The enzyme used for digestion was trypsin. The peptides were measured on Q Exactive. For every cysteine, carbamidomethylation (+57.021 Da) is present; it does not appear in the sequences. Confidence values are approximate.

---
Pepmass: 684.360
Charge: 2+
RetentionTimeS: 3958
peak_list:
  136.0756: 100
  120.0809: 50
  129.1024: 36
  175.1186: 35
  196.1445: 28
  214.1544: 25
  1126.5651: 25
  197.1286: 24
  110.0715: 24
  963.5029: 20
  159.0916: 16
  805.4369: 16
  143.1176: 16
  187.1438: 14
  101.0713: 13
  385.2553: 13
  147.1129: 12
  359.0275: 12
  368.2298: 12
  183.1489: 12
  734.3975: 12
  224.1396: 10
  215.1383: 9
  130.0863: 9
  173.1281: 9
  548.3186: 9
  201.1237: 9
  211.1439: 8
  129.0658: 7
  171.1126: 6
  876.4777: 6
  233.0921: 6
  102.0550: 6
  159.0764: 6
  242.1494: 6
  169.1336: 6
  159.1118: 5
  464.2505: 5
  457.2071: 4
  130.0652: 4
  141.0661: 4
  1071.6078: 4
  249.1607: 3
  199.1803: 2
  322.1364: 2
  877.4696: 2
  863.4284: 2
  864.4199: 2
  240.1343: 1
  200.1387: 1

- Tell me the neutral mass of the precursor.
  Take the m/z, subtract 1.00728, multiply what remains by 2, and you get 1366.705 Da.

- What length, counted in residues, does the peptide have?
  11 residues in total.

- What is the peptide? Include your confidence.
  QLYSAAWYPIR
Match probability: 99%
Alternative assignments: none close

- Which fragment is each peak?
  101.0713 (a1); 136.0756 (Imm-Y); 141.0661 (SA-H2O internal); 159.0764 (SA internal); 159.0916 (Imm-W); 175.1186 (y1); 183.1489 (PI-CO internal); 211.1439 (PI internal); 214.1544 (a2); 224.1396 (b2-H2O); 242.1494 (b2); 368.2298 (y3-NH3); 385.2553 (y3); 548.3186 (y4); 734.3975 (y5); 805.4369 (y6); 876.4777 (y7); 963.5029 (y8); 1126.5651 (y9)